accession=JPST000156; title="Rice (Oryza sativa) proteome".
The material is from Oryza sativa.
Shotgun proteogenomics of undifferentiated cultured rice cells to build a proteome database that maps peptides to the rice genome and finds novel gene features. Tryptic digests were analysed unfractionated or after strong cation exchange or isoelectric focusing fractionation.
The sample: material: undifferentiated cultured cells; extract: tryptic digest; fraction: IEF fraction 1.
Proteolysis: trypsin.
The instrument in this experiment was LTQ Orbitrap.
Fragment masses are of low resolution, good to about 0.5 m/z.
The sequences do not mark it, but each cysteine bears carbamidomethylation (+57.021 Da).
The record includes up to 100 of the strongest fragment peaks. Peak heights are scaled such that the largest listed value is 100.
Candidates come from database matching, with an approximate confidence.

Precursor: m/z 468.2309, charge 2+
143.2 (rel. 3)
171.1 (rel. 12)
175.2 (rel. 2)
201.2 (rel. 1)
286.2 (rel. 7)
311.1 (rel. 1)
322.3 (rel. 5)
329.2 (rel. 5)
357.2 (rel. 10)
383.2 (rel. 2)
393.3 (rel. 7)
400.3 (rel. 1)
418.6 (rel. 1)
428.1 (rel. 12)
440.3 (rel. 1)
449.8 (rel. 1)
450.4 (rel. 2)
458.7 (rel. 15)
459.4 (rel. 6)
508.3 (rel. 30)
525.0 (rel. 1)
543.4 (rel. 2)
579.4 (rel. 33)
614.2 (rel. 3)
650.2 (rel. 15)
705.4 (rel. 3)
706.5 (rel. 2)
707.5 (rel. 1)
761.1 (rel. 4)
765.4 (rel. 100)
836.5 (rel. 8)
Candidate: VADAADAFR - 99%
Calculated mass: 934.4508 Da | Share of listed intensity explained: 89% | Cleavages seen: 8 of 8 | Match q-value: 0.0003 | Order not fixed by the main ion series: none
Labelled peaks: 175.2: y1 +R; 322.3: y2 +F; 393.3: y3 +A; 508.3: y4 +D; 579.4: y5 +A; 650.2: y6 +A; 765.4: y7 +D; 383.2: y7(2+); 836.5: y8 +A; 171.1: b2 +VA; 286.2: b3 +D; 357.2: b4 +A; 428.1: b5 +A; 543.4: b6 +D; 614.2: b7 +A; 761.1: b8 +F; 143.2: a2; 329.2: a4; 459.4: p-H2O(2+)